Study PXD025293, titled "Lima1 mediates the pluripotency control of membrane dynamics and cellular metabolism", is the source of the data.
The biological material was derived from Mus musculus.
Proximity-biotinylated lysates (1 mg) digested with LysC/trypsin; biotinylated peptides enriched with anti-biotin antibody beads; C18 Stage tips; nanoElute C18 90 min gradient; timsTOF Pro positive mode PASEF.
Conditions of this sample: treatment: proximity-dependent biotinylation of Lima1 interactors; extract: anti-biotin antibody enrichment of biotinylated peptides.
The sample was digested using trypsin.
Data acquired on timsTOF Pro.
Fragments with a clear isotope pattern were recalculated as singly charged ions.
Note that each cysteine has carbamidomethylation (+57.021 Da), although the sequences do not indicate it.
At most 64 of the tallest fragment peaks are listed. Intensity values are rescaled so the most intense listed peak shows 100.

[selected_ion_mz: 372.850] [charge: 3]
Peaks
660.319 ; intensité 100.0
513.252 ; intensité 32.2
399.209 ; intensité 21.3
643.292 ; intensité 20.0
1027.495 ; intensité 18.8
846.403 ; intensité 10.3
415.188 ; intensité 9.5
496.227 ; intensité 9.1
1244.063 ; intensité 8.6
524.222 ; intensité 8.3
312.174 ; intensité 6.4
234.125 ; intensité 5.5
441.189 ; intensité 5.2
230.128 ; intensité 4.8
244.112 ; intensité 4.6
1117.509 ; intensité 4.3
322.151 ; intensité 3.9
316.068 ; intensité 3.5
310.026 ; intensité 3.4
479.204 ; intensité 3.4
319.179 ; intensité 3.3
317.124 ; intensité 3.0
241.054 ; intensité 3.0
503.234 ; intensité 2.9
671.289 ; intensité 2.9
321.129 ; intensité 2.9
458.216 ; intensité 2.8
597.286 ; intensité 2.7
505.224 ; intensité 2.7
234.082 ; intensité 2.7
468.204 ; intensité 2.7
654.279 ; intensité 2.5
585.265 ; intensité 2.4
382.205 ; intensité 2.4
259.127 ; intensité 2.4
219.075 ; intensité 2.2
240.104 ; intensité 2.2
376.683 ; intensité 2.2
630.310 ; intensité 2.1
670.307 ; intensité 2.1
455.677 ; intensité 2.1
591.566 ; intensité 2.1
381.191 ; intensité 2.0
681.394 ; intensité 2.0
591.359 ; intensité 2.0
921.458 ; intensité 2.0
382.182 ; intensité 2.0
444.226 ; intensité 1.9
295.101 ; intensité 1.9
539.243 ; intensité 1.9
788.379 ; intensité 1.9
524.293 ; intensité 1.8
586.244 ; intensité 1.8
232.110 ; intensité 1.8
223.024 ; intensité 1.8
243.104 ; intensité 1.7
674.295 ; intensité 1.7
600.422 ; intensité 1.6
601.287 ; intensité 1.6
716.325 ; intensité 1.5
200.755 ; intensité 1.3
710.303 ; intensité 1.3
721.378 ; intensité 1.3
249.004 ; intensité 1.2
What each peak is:
m/z 312.17: y2
m/z 322.15: y5-17^2
m/z 382.18: y3-17
m/z 399.21: y3
m/z 415.19: y6-17^2
m/z 496.23: y4-17
m/z 513.25: y4
m/z 643.29: y5-17
m/z 660.32: y5
m/z 846.40: y6
m/z 1027.50: y8-18
Proposed sequence: AQAWFNSHR (99%)
Theoretical neutral mass: 1115.5261 Da | Matched intensity: 62% | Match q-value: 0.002 | Protein: PAT complex subunit CCDC47 (Ccdc47, Q9D024) | Location: 164-172 | Order not shown by the fragments: A1-A3, H8-R9